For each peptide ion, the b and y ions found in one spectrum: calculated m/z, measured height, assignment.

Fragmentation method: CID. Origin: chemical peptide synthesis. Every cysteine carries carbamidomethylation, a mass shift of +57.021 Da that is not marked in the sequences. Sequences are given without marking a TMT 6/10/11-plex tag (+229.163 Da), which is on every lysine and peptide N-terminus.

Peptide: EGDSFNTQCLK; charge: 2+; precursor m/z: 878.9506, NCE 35
-----
359.213 / 13% = b1;
376.276 / 17% = y1;
416.234 / 5% = b2;
489.360 / 11% = y2;
531.261 / 89% = b3;
618.293 / 10% = b4;
649.390 / 25% = y3;
699.848 / 3% = y10^2;
765.362 / 13% = b5;
777.449 / 12% = y4;
980.452 / 6% = b7;
992.540 / 14% = y6;
1108.511 / 14% = b8;
1139.608 / 11% = y7;
1226.640 / 100% = y8;
1268.542 / 11% = b9;
1341.667 / 2% = y9;
1381.625 / 19% = b10;
1398.688 / 20% = y10
-----

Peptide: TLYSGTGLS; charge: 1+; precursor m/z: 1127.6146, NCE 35
-----
331.218 / 4% = b1;
444.302 / 12% = b2;
607.365 / 26% = b3;
684.320 / 1% = y7;
694.397 / 20% = b4;
751.419 / 14% = b5;
797.404 / 1% = y8;
852.466 / 26% = b6;
909.488 / 45% = b7;
1022.572 / 100% = b8
-----

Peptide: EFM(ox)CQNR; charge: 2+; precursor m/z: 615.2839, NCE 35
-----
175.119 / 13% = y1;
289.162 / 16% = y2;
359.213 / 100% = b1;
362.647 / 2% = y5^2;
417.220 / 15% = y3;
506.281 / 67% = b2;
577.251 / 36% = y4;
653.317 / 96% = b3;
724.286 / 15% = y5;
813.347 / 36% = b4;
871.355 / 93% = y6;
941.406 / 51% = b5;
1055.449 / 56% = b6
-----

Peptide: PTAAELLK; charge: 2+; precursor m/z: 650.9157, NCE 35
-----
327.223 / 1% = b1;
366.247 / 1% = y4^2;
376.276 / 100% = y1;
401.765 / 1% = y5^2;
428.271 / 28% = b2;
437.284 / 2% = y6^2;
489.360 / 57% = y2;
499.308 / 34% = b3;
570.345 / 35% = b4;
602.444 / 56% = y3;
699.387 / 64% = b5;
731.486 / 37% = y4;
802.524 / 50% = y5;
812.472 / 59% = b6;
873.561 / 33% = y6;
925.556 / 59% = b7;
974.608 / 15% = y7
-----

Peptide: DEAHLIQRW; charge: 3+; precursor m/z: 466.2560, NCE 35
-----
181.103 / 1% = y2^2;
341.672 / 100% = b4^2;
345.197 / 11% = b1;
358.216 / 2% = y5^2;
361.198 / 4% = y2;
398.214 / 51% = b5^2;
426.746 / 12% = y6^2;
454.756 / 6% = b6^2;
474.240 / 27% = b2;
489.257 / 25% = y3;
518.785 / 4% = b7^2;
526.785 / 2% = y8^2;
545.277 / 38% = b3;
596.835 / 3% = b8^2;
602.341 / 59% = y4;
682.336 / 16% = b4;
715.425 / 45% = y5
-----

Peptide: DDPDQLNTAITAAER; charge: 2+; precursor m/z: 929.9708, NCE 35
-----
345.197 / 13% = b1;
375.199 / 1% = y3;
416.730 / 1% = y8^2;
446.236 / 1% = y4;
460.224 / 56% = b2;
473.751 / 1% = y9^2;
530.293 / 2% = y10^2;
547.283 / 4% = y5;
557.277 / 6% = b3;
660.367 / 3% = y6;
672.304 / 100% = b4;
700.362 / 4% = y13^2;
731.405 / 4% = y7;
800.362 / 8% = b5;
832.452 / 5% = y8;
913.446 / 9% = b6;
946.495 / 6% = y9;
1027.489 / 3% = b7;
1059.579 / 4% = y10;
1128.537 / 2% = b8;
1187.638 / 33% = y11;
1199.574 / 3% = b9;
1302.665 / 2% = y12;
1312.658 / 6% = b10;
1399.718 / 75% = y13;
1514.745 / 9% = y14;
1684.823 / 5% = b14
-----

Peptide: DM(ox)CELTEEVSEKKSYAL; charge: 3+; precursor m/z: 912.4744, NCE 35
-----
345.197 / 100% = b1;
584.379 / 100% = y6^2;
692.416 / 100% = y8^2;
741.950 / 100% = y9^2;
781.306 / 100% = b4;
806.472 / 50% = y10^2;
810.492 / 50% = y5;
870.993 / 100% = y11^2;
894.390 / 100% = b5;
978.059 / 50% = y13^2;
1253.523 / 100% = b8;
1383.825 / 50% = y8
-----

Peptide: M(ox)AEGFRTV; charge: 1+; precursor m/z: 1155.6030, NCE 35
-----
522.303 / 1% = y4;
577.285 / 2% = b3;
579.325 / 100% = y5;
634.307 / 2% = b4;
708.367 / 5% = y6;
779.405 / 15% = y7;
781.375 / 1% = b5;
937.476 / 25% = b6;
1038.524 / 17% = b7
-----